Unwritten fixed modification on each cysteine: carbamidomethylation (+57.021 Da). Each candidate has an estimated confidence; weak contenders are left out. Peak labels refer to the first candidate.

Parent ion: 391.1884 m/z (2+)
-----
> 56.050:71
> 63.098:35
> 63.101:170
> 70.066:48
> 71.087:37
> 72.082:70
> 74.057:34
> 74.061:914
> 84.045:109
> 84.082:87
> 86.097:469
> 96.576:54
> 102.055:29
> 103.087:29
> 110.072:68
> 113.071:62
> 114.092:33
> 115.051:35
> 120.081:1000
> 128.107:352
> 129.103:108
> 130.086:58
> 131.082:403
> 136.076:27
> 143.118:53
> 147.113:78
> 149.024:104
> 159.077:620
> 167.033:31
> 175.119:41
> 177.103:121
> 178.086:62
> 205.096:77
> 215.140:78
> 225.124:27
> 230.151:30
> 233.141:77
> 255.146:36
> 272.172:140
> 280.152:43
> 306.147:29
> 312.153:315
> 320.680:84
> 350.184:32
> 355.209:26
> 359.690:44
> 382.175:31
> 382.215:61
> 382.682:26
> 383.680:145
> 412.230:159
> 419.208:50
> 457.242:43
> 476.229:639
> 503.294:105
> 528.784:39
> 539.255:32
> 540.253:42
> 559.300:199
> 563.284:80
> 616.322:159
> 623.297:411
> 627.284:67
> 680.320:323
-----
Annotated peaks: 175.119 -> y1 | 272.172 -> y2 | 419.208 -> y3 | 476.229 -> y4 | 623.297 -> y5 | 312.153 -> y5(2+) | 680.320 -> y6 | 159.077 -> b2 | 306.147 -> b3 | 255.146 -> y2-NH3 | 355.209 -> y3-CH4SO | 412.230 -> y4-CH4SO | 559.300 -> y5-CH4SO | 280.152 -> y5-CH4SO(2+) | 616.322 -> y6-CH4SO | 74.061 -> a1 | 131.082 -> a2 | 177.103 -> internal-GF-CO | 205.096 -> internal-GF | 70.066 -> immonium P | 120.081 -> immonium F
Peptide matches:
1. TGFGM[Oxidation]PR | confident, 99%
PTMs: oxidation on M5
Theoretical neutral mass: 780.3589 Da
Precursor mass error: +4.3 ppm
Backbone bonds with an ion: 6 of 6
Neutral mass: 780.362 Da

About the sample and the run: The sample was obtained from Caenorhabditis elegans. For digestion, trypsin was used. Spectra from Q Exactive, fragmentation method HCD.